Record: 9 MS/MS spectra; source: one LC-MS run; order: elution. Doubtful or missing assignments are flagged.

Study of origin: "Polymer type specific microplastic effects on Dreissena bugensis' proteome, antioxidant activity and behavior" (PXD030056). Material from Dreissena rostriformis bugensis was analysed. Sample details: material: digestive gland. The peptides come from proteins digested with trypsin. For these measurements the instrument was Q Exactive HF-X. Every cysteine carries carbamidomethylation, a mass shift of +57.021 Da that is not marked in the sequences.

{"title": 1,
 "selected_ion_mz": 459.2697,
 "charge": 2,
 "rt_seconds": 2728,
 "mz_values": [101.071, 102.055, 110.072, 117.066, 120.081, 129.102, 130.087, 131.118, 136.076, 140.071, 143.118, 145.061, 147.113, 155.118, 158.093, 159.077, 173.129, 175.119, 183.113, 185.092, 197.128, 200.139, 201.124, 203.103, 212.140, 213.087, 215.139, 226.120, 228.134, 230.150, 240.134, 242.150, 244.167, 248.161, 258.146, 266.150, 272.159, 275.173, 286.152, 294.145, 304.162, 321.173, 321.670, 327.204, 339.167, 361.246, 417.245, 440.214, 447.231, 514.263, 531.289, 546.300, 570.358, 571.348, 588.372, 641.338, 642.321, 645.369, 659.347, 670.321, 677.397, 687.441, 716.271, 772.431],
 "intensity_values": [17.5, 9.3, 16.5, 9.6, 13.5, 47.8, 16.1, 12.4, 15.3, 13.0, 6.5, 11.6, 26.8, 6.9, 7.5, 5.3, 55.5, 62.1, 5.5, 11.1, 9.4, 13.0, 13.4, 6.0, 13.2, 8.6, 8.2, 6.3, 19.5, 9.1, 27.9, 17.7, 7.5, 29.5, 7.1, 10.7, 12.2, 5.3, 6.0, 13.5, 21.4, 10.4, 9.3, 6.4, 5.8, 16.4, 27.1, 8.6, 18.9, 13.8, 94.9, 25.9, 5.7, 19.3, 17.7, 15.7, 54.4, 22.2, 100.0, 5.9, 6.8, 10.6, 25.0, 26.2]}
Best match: ETVQVITK - probable
Peak identities:
147.11  y1
248.16  y2
361.25  y3
588.37  y5
687.44  y6
129.10  y1-H2O
130.09  y1-NH3
230.15  y2-H2O
570.36  y5-H2O
571.35  y5-NH3
213.09  b2-H2O
440.21  b4-H2O
102.06  a1
203.10  a2
101.07  Imm-Q

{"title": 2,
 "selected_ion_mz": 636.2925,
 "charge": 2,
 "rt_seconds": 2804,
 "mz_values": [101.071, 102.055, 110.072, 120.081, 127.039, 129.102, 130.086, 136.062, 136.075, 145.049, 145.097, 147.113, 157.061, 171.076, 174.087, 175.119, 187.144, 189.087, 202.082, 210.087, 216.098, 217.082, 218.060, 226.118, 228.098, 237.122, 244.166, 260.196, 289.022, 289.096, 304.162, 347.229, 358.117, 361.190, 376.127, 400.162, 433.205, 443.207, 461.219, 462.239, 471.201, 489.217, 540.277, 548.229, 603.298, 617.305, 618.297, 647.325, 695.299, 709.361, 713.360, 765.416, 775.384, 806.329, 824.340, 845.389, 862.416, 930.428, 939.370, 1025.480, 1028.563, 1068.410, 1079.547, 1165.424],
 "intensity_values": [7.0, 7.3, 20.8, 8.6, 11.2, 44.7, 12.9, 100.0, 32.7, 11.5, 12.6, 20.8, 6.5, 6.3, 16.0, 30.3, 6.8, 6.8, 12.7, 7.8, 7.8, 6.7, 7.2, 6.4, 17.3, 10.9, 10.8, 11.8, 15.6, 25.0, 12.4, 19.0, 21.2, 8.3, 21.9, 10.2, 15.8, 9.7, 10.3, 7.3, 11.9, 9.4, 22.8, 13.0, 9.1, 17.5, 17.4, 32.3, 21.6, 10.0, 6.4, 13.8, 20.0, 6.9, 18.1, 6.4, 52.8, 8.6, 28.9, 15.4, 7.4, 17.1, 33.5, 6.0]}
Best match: GSTYSQGQTWR isolated at M+1 - secure
Peak identities:
175.12  y1
647.33  y5
775.38  y6
862.42  y7
1025.48  y8
845.39  y7-NH3
228.10  b3-H2O
101.07  Imm-Q
136.08  Imm-Y

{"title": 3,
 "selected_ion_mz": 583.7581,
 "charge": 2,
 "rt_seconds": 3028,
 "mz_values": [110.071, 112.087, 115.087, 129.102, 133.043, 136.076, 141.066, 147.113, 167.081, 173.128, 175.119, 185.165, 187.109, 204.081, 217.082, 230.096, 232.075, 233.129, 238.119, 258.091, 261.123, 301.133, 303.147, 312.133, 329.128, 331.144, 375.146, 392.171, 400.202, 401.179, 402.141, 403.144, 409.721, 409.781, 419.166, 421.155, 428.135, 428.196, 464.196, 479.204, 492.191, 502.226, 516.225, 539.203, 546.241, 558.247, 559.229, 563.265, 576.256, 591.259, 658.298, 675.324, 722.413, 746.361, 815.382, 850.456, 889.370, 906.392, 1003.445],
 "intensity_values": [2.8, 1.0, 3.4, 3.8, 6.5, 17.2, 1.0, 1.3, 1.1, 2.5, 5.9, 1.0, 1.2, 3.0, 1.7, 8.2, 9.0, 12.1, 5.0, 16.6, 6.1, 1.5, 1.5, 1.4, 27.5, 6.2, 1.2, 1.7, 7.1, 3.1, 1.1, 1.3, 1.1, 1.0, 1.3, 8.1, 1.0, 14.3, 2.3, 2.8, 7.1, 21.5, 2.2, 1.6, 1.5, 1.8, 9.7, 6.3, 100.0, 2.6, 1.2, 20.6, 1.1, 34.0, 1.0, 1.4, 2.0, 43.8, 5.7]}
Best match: unknown

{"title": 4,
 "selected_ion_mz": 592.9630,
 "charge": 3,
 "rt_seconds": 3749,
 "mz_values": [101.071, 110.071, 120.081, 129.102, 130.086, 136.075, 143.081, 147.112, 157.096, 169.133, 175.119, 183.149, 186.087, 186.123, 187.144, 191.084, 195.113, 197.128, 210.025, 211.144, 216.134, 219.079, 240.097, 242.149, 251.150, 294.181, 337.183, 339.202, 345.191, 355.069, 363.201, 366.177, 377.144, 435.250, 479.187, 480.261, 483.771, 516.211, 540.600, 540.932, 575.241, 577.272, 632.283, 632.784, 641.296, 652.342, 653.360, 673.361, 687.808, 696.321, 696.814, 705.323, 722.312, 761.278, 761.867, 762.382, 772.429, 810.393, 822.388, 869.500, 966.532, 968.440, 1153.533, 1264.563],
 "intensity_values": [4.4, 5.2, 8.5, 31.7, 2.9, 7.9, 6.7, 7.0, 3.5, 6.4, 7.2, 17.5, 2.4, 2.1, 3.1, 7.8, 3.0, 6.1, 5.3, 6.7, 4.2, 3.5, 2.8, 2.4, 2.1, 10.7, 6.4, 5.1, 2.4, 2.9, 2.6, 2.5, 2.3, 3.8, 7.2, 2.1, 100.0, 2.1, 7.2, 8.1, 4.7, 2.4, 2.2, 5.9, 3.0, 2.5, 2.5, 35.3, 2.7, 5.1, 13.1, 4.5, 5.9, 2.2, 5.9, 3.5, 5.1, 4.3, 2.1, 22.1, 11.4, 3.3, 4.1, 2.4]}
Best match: GVPLQQGQVFKDGCDK isolated at M+1 - secure
Peak identities:
147.11  y1
479.19  y4
240.10  y4++
722.31  y6
968.44  y8
1153.53  y10
577.27  y10++
641.30  y11++
705.32  y12++
761.87  y13++
810.39  y14++
540.60  y14+++
157.10  b2
130.09  y1-NH3
1264.56  y11-NH3
632.28  y11-H2O++
632.78  y11-NH3++
696.32  y12-H2O++
696.81  y12-NH3++
129.10  a2
339.20  internal-PLQ
652.34  internal-PLQQGQ
101.07  Imm-Q
120.08  Imm-F
540.93  y14+++ isotope

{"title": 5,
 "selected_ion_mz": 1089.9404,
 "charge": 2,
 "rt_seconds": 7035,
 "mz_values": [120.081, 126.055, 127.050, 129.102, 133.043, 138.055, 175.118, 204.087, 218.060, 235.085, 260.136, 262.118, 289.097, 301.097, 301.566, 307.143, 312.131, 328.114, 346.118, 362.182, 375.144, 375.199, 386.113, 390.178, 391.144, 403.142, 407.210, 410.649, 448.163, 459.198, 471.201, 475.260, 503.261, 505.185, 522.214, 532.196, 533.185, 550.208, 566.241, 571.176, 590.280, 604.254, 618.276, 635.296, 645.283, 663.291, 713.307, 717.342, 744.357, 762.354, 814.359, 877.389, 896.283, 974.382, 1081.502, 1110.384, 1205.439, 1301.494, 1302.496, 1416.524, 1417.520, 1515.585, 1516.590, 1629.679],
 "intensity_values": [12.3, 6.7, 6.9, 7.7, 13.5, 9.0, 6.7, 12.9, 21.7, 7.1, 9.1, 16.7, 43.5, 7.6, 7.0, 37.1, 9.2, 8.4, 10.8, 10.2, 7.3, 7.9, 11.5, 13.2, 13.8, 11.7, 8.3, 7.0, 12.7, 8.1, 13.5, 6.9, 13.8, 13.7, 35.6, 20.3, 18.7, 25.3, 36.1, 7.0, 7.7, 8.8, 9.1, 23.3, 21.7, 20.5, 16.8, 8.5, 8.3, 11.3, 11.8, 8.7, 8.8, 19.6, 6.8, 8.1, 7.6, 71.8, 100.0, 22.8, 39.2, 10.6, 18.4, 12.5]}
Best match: CGAGGFLVDPDDCTFCVCK isolated at M+1 - secure
Peak identities:
307.14  y2
566.24  y4
713.31  y5
814.36  y6
974.38  y7
1301.49  y10
1416.52  y11
1515.59  y12
218.06  b2
289.10  b3
346.12  b4
403.14  b5
550.21  b6
663.29  b7
762.35  b8
877.39  b9
129.10  y1-H2O
328.11  b4-H2O
532.20  b6-H2O
645.28  b7-H2O
744.36  b8-H2O
133.04  a1
375.14  a5
522.21  a6
635.30  a7
262.12  internal-GGF
120.08  Imm-F
1302.50  y10 isotope
1417.52  y11 isotope
1516.59  y12 isotope

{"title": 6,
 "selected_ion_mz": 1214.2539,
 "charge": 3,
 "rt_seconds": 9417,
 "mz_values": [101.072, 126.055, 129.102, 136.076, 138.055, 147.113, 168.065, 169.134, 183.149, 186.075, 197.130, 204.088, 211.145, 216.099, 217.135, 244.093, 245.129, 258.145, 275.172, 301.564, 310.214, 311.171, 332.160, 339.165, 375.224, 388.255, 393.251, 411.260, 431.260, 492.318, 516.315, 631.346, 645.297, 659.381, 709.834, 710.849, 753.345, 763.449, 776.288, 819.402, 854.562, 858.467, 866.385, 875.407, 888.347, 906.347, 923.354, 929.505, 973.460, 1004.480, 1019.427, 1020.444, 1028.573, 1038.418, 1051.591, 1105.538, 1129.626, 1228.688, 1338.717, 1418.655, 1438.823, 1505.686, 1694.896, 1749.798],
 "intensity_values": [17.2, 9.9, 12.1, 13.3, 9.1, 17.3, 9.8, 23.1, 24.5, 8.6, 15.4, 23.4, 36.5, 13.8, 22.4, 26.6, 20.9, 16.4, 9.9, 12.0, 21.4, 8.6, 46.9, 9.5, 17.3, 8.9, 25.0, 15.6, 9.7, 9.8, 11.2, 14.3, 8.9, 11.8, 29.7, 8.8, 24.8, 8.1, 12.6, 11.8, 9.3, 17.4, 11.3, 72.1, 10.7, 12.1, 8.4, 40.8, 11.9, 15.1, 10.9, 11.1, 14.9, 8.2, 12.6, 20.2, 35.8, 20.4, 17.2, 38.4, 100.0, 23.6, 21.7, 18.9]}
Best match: ENLSN[+0.9840]DSYLQSQMDADQYVPIVTVANLDQIQK - uncertain; alternatively ENLSNDSYLQSQMDADQYVPIVTVANLDQIQK isolated at M+1 - outside chance
The extra dalton could be deamidation or an isotope peak.
Peak identities, assuming the first:
147.11  y1
275.17  y2
388.26  y3
516.32  y4
631.35  y5
858.47  y7
929.51  y8
1028.57  y9
1129.63  y10
1228.69  y11
1438.82  y13
244.09  b2
129.10  y1-H2O
258.15  y2-NH3
339.17  b3-H2O
906.35  b8-H2O
1019.43  b9-H2O
216.10  a2
310.21  internal-VPI
411.26  internal-PIVT
101.07  Imm-Q
136.08  Imm-Y

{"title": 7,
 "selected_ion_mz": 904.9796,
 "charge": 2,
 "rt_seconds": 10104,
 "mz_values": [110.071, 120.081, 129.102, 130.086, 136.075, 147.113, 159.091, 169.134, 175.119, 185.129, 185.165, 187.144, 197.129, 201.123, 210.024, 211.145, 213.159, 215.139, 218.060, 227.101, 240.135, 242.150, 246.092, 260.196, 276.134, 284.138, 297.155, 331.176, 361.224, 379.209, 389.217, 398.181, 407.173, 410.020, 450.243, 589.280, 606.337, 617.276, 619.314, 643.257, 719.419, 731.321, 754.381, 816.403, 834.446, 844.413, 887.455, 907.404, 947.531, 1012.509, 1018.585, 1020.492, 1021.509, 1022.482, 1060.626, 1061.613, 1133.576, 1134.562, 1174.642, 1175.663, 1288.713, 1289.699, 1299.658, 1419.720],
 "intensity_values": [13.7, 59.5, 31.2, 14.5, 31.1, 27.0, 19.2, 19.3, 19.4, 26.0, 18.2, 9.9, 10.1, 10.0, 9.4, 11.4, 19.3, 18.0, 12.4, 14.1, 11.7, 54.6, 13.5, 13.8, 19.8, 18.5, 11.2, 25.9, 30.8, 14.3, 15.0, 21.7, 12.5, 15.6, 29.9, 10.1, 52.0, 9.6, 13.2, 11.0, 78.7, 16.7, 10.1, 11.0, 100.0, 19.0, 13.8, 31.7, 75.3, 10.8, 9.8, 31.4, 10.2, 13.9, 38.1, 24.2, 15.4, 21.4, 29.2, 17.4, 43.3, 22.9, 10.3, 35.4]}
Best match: IAGFMNNLIDIGVAGFR isolated at M+1 - secure
Peak identities:
175.12  y1
379.21  y3
450.24  y4
606.34  y6
719.42  y7
834.45  y8
947.53  y9
1060.63  y10
1288.71  y12
185.13  b2
242.15  b3
389.22  b4
617.28  b6-NH3
731.32  b7-NH3
361.22  a4
246.09  internal-MN
276.13  internal-AGF
407.17  internal-AGFM
120.08  Imm-F

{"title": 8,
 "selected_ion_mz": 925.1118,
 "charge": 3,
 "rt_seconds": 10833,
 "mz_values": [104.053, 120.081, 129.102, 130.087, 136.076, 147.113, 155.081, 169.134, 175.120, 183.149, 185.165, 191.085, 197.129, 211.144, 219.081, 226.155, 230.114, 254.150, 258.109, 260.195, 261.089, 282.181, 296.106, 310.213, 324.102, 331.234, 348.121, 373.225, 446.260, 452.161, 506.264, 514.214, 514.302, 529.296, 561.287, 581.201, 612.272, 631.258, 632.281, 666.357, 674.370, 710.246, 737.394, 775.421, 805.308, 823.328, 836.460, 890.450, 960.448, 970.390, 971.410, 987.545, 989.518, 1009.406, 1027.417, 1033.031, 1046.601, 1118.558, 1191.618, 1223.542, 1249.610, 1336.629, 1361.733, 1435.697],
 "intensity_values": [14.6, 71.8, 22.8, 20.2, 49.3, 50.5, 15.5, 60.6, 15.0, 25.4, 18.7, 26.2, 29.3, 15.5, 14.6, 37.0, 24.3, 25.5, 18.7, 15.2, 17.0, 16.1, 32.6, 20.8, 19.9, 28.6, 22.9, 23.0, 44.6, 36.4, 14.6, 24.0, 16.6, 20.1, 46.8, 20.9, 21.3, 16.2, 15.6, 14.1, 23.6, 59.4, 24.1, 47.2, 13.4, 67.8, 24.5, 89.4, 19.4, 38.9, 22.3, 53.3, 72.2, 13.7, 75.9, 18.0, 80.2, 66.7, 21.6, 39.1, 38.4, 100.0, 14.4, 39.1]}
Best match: CYQEEIFGPVLVSMEVDTLDDAIK isolated at M+2 - secure
Peak identities:
147.11  y1
260.20  y2
331.23  y3
446.26  y4
561.29  y5
674.37  y6
775.42  y7
890.45  y8
989.52  y9
1118.56  y10
1249.61  y11
324.10  b2
452.16  b3
581.20  b4
710.25  b5
823.33  b6
970.39  b7
1027.42  b8
1223.54  b10
1336.63  b11
1435.70  b12
129.10  y1-H2O
130.09  y1-NH3
1009.41  b8-H2O
296.11  a2
155.08  internal-GP
169.13  internal-PV-CO
191.09  internal-SM-CO
197.13  internal-PV
219.08  internal-SM
230.11  internal-QE-CO
254.15  internal-GPV
258.11  internal-QE
261.09  internal-ME
310.21  internal-PVL
348.12  internal-SME
104.05  Imm-M
120.08  Imm-F
136.08  Imm-Y

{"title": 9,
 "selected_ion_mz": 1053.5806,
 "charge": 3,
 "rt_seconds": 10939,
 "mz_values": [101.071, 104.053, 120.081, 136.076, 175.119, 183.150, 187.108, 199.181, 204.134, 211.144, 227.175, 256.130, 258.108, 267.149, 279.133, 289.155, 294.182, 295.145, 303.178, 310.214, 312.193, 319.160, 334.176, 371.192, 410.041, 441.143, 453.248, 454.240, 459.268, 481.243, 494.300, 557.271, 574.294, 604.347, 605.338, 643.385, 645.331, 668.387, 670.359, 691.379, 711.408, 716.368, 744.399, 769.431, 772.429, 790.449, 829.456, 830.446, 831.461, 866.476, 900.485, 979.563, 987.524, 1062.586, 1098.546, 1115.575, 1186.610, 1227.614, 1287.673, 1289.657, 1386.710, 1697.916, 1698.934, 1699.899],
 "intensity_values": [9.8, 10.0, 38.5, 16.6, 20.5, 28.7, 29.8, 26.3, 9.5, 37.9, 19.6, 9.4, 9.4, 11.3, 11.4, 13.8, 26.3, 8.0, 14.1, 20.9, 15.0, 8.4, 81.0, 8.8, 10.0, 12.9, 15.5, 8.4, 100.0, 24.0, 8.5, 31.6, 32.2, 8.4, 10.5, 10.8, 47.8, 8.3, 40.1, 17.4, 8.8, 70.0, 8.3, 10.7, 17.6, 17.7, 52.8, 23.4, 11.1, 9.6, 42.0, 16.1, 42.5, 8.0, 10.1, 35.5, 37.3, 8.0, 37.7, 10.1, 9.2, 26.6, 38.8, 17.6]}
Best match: SVFFPIVPASLGMIPLTVTAQSALAADGVQR isolated at M+2 - secure
Peak identities:
175.12  y1
303.18  y2
459.27  y4
574.29  y5
645.33  y6
716.37  y7
829.46  y8
900.49  y9
987.52  y10
1115.58  y11
1186.61  y12
1287.67  y13
744.40  y15++
1697.92  y17
187.11  b2
334.18  b3
481.24  b4
691.38  b6
790.45  b7
557.27  y5-NH3
279.13  y5-NH3++
1098.55  y11-NH3
772.43  b7-H2O
453.25  a4
183.15  internal-PI-CO
211.14  internal-PI
256.13  internal-PAS
258.11  internal-AAD
267.15  internal-FF-CO
294.18  internal-PLT-H2O
295.15  internal-FF
310.21  internal-PIV
312.19  internal-PLT
371.19  internal-LAAD
101.07  Imm-Q
104.05  Imm-M
120.08  Imm-F
1698.93  y17 isotope